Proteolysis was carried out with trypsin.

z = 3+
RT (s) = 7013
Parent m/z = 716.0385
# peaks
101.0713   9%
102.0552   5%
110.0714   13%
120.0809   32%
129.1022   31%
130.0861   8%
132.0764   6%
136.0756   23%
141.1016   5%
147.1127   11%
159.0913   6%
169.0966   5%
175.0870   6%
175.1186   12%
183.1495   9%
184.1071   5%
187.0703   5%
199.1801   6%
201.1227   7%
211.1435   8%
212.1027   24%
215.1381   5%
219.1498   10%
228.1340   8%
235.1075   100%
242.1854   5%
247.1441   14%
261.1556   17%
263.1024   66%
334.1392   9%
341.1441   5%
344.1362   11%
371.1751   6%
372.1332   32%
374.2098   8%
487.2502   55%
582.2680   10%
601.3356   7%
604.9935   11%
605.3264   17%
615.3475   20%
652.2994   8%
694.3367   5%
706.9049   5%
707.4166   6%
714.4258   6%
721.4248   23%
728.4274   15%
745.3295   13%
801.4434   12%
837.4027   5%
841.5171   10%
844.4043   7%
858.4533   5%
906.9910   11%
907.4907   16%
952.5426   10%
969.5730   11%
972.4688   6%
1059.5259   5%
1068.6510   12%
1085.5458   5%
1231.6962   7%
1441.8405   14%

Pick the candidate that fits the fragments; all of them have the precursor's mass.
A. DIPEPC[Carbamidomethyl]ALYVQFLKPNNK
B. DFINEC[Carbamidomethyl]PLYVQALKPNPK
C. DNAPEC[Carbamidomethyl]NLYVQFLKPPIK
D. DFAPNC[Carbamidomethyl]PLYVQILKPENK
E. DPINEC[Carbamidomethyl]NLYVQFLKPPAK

It's D: DFAPNC[Carbamidomethyl]PLYVQILKPENK.

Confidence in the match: 0.99
What each peak is: 101.0713 [imm(Q)]; 102.0552 [imm(E)]; 120.0809 [imm(F)]; 129.1022 [y1-H2O]; 130.0861 [y1-NH3]; 136.0756 [imm(Y)]; 141.1016 [internal AP-CO]; 147.1127 [y1]; 169.0966 [internal AP]; 183.1495 [internal PL-CO]; 184.1071 [internal PN-CO]; 211.1435 [internal PL]; 212.1027 [internal PN]; 228.1340 [internal VQ]; 235.1075 [a2]; 242.1854 [internal LK]; 261.1556 [y2]; 263.1024 [b2]; 334.1392 [b3]; 341.1441 [internal PEN]; 371.1751 [internal C[Carbamidomethyl]PL]; 372.1332 [internal PNC[Carbamidomethyl]]; 374.2098 [internal PLY]; 487.2502 [y4]; 582.2680 [internal PNC[Carbamidomethyl]PL]; 601.3356 [internal PLYVQ]; 604.9935 [y15^3]; 605.3264 [y15^3 13C]; 615.3475 [y5]; 721.4248 [y12^2]; 728.4274 [y6]; 745.3295 [internal PNC[Carbamidomethyl]PLY]; 801.4434 [y13^2]; 841.5171 [y7]; 858.4533 [y14^2]; 906.9910 [y15^2]; 907.4907 [y15^2 13C]; 952.5426 [y8-NH3]; 969.5730 [y8]; 1068.6510 [y9]; 1231.6962 [y10]; 1441.8405 [y12]